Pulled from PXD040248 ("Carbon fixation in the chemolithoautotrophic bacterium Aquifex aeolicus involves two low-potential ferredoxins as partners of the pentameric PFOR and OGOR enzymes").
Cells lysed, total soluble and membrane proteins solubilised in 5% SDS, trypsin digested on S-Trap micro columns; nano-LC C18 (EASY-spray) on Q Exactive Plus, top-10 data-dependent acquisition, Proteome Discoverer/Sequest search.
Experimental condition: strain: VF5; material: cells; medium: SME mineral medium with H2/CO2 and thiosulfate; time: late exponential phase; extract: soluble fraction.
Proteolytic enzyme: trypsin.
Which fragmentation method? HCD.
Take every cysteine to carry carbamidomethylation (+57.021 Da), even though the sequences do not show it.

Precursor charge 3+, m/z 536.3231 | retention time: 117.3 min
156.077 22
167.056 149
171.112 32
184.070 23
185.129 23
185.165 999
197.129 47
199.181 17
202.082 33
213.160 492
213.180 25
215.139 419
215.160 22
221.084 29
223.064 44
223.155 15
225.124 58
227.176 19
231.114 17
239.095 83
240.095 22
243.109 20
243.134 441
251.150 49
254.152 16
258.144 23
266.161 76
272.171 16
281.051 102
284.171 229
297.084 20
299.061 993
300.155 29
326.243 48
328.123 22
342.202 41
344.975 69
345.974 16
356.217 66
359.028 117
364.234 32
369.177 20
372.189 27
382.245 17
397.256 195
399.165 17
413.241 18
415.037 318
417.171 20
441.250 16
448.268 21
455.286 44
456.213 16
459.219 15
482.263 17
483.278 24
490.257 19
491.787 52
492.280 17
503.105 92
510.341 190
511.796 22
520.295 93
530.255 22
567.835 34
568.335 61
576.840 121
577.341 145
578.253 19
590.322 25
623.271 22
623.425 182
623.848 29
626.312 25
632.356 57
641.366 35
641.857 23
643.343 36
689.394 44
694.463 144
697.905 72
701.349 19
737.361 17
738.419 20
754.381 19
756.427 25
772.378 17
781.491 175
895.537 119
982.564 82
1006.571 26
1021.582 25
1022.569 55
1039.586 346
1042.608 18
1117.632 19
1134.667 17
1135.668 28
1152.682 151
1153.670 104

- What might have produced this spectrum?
  LVLELGSNSAIILHK
Estimated confidence: confident

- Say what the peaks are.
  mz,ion
185.165,a2+
213.160,b2+
243.134,internal LE
215.139,internal LE-CO
1039.586,y10+
284.171,y2+
397.256,y3+
510.341,y4+
623.425,y5+
781.491,y7+
1152.682,y11+
577.341,y11++ iso1
694.463,y6+
576.840,y11++
895.537,y8+
520.295,y10++
982.564,y9+
266.161,y2-H2O+
697.905,y13++
356.217,internal LEL
568.335,y11-NH3++
225.124,internal LE-H2O
632.356,y12-H2O++
1022.569,y10-NH3+
491.787,y9++
251.150,internal LH
326.243,b3+
689.394,y13-NH3++
455.286,b4+
342.202,internal VLE
641.366,y12++
567.835,y11-H2O++
202.082,internal SN
171.112,internal LG
364.234,internal ILH
300.155,internal ELG
372.189,internal LGSN
1021.582,y10-H2O+
483.278,y9-NH3++
258.144,internal LGS
185.129,internal AI
184.070,internal SN-H2O
448.268,y8++
227.176,internal II
413.241,internal LELG
382.245,y7-H2O++
1134.667,y11-H2O+
199.181,internal II-CO
223.155,internal LH-CO

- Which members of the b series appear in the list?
  b2, b3 and b4.